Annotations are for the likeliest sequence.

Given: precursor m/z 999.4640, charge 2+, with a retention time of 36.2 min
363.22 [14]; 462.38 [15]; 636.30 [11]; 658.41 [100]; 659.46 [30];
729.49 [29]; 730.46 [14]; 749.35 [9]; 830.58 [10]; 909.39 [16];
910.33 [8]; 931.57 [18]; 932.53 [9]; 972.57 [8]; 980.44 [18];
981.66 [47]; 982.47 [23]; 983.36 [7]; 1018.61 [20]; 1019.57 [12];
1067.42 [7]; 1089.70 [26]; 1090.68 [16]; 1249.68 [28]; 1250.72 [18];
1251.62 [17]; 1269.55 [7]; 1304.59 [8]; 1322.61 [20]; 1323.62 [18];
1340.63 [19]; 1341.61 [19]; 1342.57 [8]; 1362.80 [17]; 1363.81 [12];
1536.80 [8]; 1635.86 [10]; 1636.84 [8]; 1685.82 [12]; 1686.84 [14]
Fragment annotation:
363.22	y3
462.38	y4
636.30	b7
658.41	y6
659.46	y6 isotope
729.49	y7
730.46	y7 isotope
749.35	b8
830.58	y8
909.39	b9
910.33	b9 isotope
931.57	y9
932.53	y9 isotope
980.44	b10
1018.61	y10
1019.57	y10 isotope
1067.42	b11
1089.70	y11
1090.68	y11 isotope
1249.68	y12
1250.72	y12 isotope
1269.55	b13
1322.61	b14-H2O
1323.62	b14-H2O isotope
1340.63	b14
1341.61	b14 isotope
1362.80	y13
1363.81	y13 isotope
1536.80	b16
1635.86	b17
1636.84	b17 isotope
1685.82	y16
1686.84	y16 isotope
Suggested sequence: GGVVC(+47.98)GDLC(+57.02)ASTTAPVVSTR (very likely)
Calculated monoisotopic mass: 1996.9194 Da; Error: -3.0 ppm; Matched intensity: 83%; Cleavages seen: 11 of 19; Protein: Keratin, type II cuticular Hb6 (KRT86, O43790); Protein's organism: Homo sapiens; Residues the ladder does not order: G1-V4, C5-D7, P15-V16, S18-R20

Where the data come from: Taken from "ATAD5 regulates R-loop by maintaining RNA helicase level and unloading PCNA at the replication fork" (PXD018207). Species: Homo sapiens. Recorded for this sample: strain: HEK293T; material: nuclear extract; extract: Strep-Tactin pull-down. Protein digestion was performed with trypsin. Instrument = Orbitrap Fusion Lumos; fragmentation = CID. Fragment masses are of low resolution, good to about 0.5 m/z.